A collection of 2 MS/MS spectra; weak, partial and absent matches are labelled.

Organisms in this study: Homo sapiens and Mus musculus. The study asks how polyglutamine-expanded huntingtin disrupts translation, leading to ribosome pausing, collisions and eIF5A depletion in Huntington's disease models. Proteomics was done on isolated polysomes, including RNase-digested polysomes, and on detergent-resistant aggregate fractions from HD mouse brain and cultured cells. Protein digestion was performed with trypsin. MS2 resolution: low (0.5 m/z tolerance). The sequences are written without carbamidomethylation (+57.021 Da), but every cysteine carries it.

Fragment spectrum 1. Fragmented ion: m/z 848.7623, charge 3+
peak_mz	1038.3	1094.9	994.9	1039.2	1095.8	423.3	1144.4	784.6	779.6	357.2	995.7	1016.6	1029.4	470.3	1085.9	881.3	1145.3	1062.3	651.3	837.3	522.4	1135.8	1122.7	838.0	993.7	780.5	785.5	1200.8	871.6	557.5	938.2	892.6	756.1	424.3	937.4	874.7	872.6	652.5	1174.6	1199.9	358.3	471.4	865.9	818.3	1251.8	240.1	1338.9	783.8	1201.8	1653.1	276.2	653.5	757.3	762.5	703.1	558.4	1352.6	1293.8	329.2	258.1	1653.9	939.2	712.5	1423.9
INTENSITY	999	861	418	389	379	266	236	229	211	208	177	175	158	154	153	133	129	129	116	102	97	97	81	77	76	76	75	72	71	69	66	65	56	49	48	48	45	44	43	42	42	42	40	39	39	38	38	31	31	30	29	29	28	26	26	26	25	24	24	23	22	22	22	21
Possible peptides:
  AAAAALSGAGAPPAGGGAGGGGSPPGGWAVAR (prob. 0.40)
  GVLTLKYPIEHGVVTNWDDMEK (prob. 0.05)
  none of these (prob. 0.55)
Observed mass: 2543.265 Da
Explained peaks, assuming the first: 651.3: b18-H2O++; 784.6: a11+; 994.9: y25++; 1029.4: y26-H2O++; 1038.3: y26++; 1094.9: y27++

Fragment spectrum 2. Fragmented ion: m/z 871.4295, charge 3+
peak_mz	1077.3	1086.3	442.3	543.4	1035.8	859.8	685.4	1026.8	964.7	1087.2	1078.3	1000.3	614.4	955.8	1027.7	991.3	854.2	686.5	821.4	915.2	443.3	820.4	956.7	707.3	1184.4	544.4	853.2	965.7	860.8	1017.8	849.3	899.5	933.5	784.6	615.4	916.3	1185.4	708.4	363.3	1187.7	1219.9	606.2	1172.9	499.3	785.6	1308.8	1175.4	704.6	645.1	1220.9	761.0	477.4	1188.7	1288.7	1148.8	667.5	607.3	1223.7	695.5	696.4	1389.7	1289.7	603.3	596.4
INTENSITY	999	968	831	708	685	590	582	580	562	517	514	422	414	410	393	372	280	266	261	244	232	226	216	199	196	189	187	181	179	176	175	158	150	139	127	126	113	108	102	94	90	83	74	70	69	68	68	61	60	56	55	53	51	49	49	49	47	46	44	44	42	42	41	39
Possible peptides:
  KGSPCGEEELPSAAAAAAAAAAAAAATAR (prob. 0.90)
Bonds covered: 7 of 28; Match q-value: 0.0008; Taxon: Homo sapiens; Observed mass: 2611.267 Da; Order not shown by the fragments: K1-E9, L10-A14, A24-A28
Explained peaks: 707.3: b14++; 820.4: y20++; 849.3: b18++; 915.2: y11+; 916.3: y11+ iso1; 955.8: b21++; 991.3: b22++; 1017.8: b23-H2O++; 1026.8: b23++; 1184.4: b11+ or b27++; 1219.9: b28++